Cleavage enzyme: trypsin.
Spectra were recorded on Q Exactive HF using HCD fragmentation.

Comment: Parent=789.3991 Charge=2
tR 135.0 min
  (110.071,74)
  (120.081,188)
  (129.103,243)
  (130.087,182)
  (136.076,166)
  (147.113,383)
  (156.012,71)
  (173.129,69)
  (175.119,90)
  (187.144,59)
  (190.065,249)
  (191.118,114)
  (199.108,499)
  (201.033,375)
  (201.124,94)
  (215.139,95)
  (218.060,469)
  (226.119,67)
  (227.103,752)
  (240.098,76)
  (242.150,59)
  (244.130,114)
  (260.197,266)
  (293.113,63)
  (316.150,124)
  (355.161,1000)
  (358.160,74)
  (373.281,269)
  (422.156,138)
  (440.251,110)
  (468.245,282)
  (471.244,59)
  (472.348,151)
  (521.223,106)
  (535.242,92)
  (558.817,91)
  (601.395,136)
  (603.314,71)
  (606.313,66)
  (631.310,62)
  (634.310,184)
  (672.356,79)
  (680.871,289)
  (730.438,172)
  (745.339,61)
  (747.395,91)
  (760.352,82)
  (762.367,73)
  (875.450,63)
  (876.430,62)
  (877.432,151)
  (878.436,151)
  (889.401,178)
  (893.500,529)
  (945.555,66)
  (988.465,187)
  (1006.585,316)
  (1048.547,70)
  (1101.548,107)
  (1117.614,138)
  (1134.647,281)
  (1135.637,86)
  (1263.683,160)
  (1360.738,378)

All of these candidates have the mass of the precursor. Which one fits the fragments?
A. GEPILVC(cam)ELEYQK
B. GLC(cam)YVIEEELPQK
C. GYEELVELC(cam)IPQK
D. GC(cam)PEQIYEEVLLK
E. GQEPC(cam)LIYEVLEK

Answer: D

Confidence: near certain, 99%
Peak annotations:
* 147.113 = y1
* 260.197 = y2
* 373.281 = y3
* 472.348 = y4
* 601.395 = y5
* 730.438 = y6
* 893.500 = y7
* 1006.585 = y8
* 1134.647 = y9
* 1263.683 = y10
* 1360.738 = y11
* 680.871 = y11++
* 218.060 = b2
* 129.103 = y1-H2O
* 130.087 = y1-NH3
* 1117.614 = y9-NH3
* 558.817 = y9-H2O++
* 672.356 = y11-NH3++
* 190.065 = a2
* 199.108 = int PE-CO
* 227.103 = int PE
* 242.150 = int QI
* 293.113 = int YE
* 355.161 = int PEQ
* 358.160 = int EEV
* 422.156 = int YEE
* 468.245 = int PEQI
* 471.244 = int EEVL
* 521.223 = int YEEV
* 535.242 = int IYEE
* 631.310 = int PEQIY
* 760.352 = int PEQIYE
* 136.076 = Imm-Y